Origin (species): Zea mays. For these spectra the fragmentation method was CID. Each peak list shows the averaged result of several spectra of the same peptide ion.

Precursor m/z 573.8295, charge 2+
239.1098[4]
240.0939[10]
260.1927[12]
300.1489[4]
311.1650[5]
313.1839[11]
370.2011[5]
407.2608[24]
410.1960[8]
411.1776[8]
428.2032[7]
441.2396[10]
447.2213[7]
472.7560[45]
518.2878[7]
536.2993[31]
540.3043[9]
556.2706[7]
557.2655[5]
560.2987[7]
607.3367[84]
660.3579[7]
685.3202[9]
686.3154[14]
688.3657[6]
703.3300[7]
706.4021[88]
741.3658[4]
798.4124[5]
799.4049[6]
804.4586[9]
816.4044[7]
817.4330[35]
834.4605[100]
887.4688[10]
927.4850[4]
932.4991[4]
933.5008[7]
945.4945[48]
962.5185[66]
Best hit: ALQQVAEFLK [confident]
Formula: C53H87N13O15; Backbone bonds with an ion: 7 of 9
Peak labels: y2+ 260.1927 | y3+ 407.2608 | y4+ 536.2993 | y5+ 607.3367 | y6+ 706.4021 | y7+ 834.4605 | y8+ 962.5185 | b3+ 313.1839 | b4+ 441.2396 | b5+ 540.3043 | y4-H2O+ 518.2878 | y7-NH3+ 817.4330 | y8-NH3+ 945.4945 | y8-H2O++ 472.7560 | internal-VAE 300.1489 | internal-LQQ 370.2011 | internal-QVAE 428.2032 | internal-VAEF 447.2213